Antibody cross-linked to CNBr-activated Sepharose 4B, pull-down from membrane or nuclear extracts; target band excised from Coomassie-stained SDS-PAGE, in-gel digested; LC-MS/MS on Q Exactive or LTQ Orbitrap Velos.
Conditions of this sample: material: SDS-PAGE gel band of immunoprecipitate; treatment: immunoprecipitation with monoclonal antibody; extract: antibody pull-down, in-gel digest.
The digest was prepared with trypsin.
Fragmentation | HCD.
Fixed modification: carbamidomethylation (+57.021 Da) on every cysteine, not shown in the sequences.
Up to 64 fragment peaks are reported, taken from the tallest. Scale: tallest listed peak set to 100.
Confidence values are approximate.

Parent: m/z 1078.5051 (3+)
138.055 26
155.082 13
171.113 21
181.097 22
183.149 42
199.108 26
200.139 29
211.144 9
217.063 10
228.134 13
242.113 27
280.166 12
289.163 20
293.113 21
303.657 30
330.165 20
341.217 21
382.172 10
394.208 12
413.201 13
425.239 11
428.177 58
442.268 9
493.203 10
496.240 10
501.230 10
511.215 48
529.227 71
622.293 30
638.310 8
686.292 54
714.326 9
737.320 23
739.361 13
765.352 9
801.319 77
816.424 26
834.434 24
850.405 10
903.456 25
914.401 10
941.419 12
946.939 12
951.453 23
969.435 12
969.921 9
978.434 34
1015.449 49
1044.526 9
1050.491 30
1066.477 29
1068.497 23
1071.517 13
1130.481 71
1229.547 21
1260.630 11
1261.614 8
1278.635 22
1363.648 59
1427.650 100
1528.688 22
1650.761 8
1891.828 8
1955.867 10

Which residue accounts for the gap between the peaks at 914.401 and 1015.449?
Difference 101.048, in line with threonine (T) (residue mass 101.048).

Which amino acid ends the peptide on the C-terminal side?
Arginine, R.

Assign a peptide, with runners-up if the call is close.
QVLTSSFASM[+15.9949]PLPGSGETPTVDTIDSYM[+15.9949]NR (prob. 99%)

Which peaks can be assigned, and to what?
[(289.163, "y(2)"), (686.292, "y(5)"), (801.319, "y(6)"), (914.401, "y(7)"), (1015.449, "y(8)"), (1130.481, "y(9)"), (1229.547, "y(10)"), (1427.650, "y(12)"), (714.326, "y(12) 2+"), (1528.688, "y(13)"), (1955.867, "y(18)"), (978.434, "y(18) 2+"), (228.134, "b(2)"), (341.217, "b(3)"), (442.268, "b(4)"), (834.434, "b(8)"), (1068.497, "b(10)"), (1278.635, "b(12)"), (622.293, "y(5)-CH4SO"), (737.320, "y(6)-CH4SO"), (850.405, "y(7)-CH4SO"), (951.453, "y(8)-CH4SO"), (1066.477, "y(9)-CH4SO"), (1363.648, "y(12)-CH4SO"), (1650.761, "y(15)-CH4SO"), (969.435, "y(18)-H2O 2+"), (969.921, "y(18)-NH3 2+"), (425.239, "b(4)-NH3"), (816.424, "b(8)-H2O"), (903.456, "b(9)-H2O"), (1050.491, "b(10)-H2O"), (1260.630, "b(12)-H2O"), (1261.614, "b(12)-NH3"), (200.139, "a(2)"), (155.082, "internal PG"), (171.113, "internal TP-CO"), (181.097, "internal TP-H2O"), (183.149, "internal PL-CO"), (199.108, "internal TP"), (211.144, "internal PL"), (242.113, "internal PGS"), (330.165, "internal DTI"), (413.201, "internal PTVD"), (428.177, "internal PGSGE"), (529.227, "internal PGSGET")]

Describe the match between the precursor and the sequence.
Theoretical m/z 1078.5041; mass error +0.9 ppm.

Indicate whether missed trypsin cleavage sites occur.
None present.

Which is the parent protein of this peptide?
High mobility group protein 20A (HMG20A, Q9NP66, Homo sapiens), residues 290 to 319.

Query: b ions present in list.
b2, b3, b4, b8, b10 and b12.